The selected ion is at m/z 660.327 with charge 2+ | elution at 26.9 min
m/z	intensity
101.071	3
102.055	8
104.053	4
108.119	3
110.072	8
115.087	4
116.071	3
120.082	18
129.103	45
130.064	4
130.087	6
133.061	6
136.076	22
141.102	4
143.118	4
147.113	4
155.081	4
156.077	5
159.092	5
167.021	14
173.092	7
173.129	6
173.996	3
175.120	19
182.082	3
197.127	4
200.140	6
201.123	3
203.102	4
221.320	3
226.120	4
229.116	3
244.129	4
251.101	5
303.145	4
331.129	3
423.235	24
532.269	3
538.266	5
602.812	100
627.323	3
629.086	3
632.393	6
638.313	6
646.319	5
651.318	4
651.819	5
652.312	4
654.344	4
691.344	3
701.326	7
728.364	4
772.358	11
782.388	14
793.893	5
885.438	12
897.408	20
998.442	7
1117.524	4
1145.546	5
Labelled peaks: 120.082 -> immonium F, 136.076 -> immonium Y, 175.120 -> y1, 251.101 -> a2, 423.235 -> y3, 538.266 -> y4, 602.812 -> y9²⁺, 651.318 -> p-H2O²⁺, 651.819 -> p-NH3²⁺, 701.326 -> y5, 772.358 -> y6, 782.388 -> b6, 885.438 -> y7, 897.408 -> b7, 998.442 -> b8, 1145.546 -> b9
Peptide call: DYRLAYDTFR 0.99
Share of listed intensity explained: 54%
Precursor neutral mass: 1318.639 Da
Specificity: one end was not made by the enzyme
Order not shown by the fragments: Y2-R3

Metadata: Species of origin: Desulfofundulus sp. TPOSR. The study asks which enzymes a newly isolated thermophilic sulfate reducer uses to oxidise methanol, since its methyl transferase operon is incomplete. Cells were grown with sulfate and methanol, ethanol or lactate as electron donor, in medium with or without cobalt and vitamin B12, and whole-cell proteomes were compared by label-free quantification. Conditions of this sample: strain: TPOSR (DSM 110707); genome: GCF_011393055.1; material: cells; treatment: methanol (20 mM) as electron donor; time: mid-exponential phase. Cleaved with trypsin. Instrument: Orbitrap Exploris 480 (fragmentation by HCD).